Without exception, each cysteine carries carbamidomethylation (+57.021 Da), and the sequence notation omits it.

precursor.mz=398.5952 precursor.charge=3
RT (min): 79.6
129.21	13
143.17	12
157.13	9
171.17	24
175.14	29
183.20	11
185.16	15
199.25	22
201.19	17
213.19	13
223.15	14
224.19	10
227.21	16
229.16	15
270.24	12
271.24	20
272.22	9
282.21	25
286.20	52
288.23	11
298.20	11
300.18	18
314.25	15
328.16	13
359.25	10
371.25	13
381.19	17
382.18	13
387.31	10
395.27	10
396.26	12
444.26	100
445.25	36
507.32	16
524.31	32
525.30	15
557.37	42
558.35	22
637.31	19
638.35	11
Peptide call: KNPLAILGVLR - 0.99
Mods: none | Elemental formula: C55H100N16O13 | Error: -1.5 ppm | Bond coverage: 7 of 10 | Measured neutral mass: 1192.764 Da
Identified fragments:
175.14 y_1
288.23 y_2
387.31 y_3
444.26 y_4
557.37 y_5
371.25 y_7²⁺
227.21 b_4²⁺
524.31 b_5
637.31 b_6
157.13 y_1-H2O
445.25 y_4 isotope

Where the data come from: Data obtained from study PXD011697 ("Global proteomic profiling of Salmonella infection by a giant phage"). Organism of origin: Salmonella phage SPN3US. Recorded for this sample: material: cells; medium: M9CA medium with glucose. Digested with trypsin. What were the spectra measured on? Orbitrap Fusion Lumos. Fragment masses are of low resolution, good to about 0.5 m/z.